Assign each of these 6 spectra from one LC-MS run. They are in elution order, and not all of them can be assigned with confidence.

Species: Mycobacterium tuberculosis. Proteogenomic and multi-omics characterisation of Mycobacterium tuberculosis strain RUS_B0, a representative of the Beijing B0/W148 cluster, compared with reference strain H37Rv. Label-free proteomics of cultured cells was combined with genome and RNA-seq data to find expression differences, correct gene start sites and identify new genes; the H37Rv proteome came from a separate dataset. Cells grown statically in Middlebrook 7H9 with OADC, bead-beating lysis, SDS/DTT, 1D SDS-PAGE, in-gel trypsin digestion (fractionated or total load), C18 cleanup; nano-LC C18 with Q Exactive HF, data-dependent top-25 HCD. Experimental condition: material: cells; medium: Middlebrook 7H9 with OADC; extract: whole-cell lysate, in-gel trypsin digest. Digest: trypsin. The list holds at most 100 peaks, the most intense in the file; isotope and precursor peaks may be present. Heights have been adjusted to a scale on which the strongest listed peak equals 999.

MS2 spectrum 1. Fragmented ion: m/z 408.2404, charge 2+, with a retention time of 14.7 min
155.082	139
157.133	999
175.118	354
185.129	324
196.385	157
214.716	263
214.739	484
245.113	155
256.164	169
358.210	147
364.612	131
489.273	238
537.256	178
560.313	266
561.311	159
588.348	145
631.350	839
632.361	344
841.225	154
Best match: AIAASGVAR - leaning
Measured neutral mass: 814.466 Da
What each peak is: 157.133 (a2), 175.118 (y1), 185.129 (b2), 256.164 (b3), 489.273 (y5), 560.313 (y6), 561.311 (y6 isotope), 631.350 (y7)

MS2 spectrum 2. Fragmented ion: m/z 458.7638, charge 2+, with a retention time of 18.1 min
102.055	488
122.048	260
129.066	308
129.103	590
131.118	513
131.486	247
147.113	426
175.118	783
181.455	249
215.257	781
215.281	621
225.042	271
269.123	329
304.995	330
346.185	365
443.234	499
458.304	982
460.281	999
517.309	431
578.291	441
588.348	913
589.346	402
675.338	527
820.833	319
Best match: AGSIALQTR - fairly confident
Measured neutral mass: 915.513 Da
What each peak is: 129.066 (b2), 175.118 (y1), 517.309 (y4), 588.348 (y5)

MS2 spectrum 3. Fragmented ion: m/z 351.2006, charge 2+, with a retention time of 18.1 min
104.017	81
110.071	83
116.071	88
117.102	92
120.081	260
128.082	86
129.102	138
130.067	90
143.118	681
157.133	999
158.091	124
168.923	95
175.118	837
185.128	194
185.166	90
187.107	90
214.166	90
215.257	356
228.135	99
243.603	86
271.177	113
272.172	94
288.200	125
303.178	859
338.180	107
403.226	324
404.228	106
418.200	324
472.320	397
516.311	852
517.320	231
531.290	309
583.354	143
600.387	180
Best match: ALVDAGR - doubtful
Measured neutral mass: 700.387 Da
What each peak is: 157.133 (a2), 158.091 (y1-NH3), 175.118 (y1), 185.128 (b2), 303.178 (y3), 418.200 (y4)

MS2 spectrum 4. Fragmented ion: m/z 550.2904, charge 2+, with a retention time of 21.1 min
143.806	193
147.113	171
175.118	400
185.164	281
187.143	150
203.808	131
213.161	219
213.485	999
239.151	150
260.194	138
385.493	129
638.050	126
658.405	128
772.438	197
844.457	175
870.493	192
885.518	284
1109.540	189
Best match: NDPDRLELK - leaning
Measured neutral mass: 1098.566 Da
What each peak is: 147.113 (y1), 260.194 (y2), 870.493 (y7)

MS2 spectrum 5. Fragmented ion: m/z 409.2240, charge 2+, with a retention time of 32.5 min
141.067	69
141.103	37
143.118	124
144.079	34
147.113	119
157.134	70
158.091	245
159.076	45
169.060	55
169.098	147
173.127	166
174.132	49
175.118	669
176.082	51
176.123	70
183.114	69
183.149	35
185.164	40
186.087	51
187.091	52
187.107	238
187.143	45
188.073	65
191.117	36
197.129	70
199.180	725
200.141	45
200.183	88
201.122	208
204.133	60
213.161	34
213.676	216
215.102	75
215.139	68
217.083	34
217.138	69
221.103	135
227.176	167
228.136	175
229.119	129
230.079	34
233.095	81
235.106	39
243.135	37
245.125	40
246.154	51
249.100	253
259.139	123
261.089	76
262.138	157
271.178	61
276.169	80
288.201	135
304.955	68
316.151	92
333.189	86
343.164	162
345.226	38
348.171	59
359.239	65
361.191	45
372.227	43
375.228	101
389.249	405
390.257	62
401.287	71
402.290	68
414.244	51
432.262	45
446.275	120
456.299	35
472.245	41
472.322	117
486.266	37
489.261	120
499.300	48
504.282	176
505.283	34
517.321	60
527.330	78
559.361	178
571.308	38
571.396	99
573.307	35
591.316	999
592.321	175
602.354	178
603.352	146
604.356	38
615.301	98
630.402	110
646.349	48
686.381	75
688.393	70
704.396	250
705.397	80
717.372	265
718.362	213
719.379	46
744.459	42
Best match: ELASELR - doubtful / EIEGTLR - doubtful / VDVSELR - doubtful
Another sequence also explains some of the peaks.
Measured neutral mass: 816.433 Da
What each peak is for the first candidate: 158.091 (y1-NH3), 175.118 (y1), 176.123 (y1 isotope), 215.139 (a2), 243.135 (b2), 271.178 (y2-NH3), 288.201 (y2), 486.266 (y4-H2O), 504.282 (y4), 505.283 (y4 isotope), 688.393 (y6)

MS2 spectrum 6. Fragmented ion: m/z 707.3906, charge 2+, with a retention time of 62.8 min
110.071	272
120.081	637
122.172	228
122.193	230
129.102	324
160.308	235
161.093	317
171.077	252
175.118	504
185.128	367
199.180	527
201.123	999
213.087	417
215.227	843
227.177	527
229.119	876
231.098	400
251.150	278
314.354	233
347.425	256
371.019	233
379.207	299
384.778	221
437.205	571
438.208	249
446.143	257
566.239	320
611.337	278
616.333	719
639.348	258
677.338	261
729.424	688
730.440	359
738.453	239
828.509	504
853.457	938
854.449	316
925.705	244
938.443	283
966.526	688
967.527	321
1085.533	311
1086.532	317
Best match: IHQLFVDIVTSAA - leaning
Measured neutral mass: 1412.767 Da
What each peak is: 110.071 (immonium H), 120.081 (immonium F), 161.093 (y2), 251.150 (b2), 379.207 (b3), 853.457 (b7), 966.526 (b8), 967.527 (b8 isotope)